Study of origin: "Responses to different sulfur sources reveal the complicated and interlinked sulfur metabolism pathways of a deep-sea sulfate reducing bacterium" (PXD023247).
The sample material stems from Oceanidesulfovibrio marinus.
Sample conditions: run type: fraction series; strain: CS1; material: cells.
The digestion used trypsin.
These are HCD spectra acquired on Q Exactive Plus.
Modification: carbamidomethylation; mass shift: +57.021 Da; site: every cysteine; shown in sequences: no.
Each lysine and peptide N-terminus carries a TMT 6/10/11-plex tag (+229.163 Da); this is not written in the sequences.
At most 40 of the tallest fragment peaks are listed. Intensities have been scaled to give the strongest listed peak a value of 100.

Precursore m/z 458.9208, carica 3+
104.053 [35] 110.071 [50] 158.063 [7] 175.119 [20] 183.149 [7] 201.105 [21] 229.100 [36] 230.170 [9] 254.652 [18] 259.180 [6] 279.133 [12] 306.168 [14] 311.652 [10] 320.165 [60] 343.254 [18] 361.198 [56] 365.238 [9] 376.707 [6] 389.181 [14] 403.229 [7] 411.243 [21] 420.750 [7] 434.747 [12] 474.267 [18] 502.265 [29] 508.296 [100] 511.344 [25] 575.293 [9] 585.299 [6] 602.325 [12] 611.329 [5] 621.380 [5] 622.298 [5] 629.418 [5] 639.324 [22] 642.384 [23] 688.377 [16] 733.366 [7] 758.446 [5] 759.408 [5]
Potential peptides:
- IPAMMQALDR | 0.99
Molecular formula: C56[13C]4H104N15[15N]O16S2
Theoretical neutral mass: 1373.7362 Da
Precursor mass error: +3.2 ppm
From protein: FAD-binding protein (DQK91_10490, A0A6P1ZFW2)
Protein positions: 349-358
Protein's organism: Oceanidesulfovibrio marinus
Measured neutral mass: 1373.741 Da
Residues the ladder does not order: P2-A3, L8-D9
Fragment ions:
104.053 → imm M
175.119 → y1
230.170 → intact tag
343.254 → b1
403.229 → y3
474.267 → y4
511.344 → b3
585.299 → y5-NH3
602.325 → y5
642.384 → b4
733.366 → y6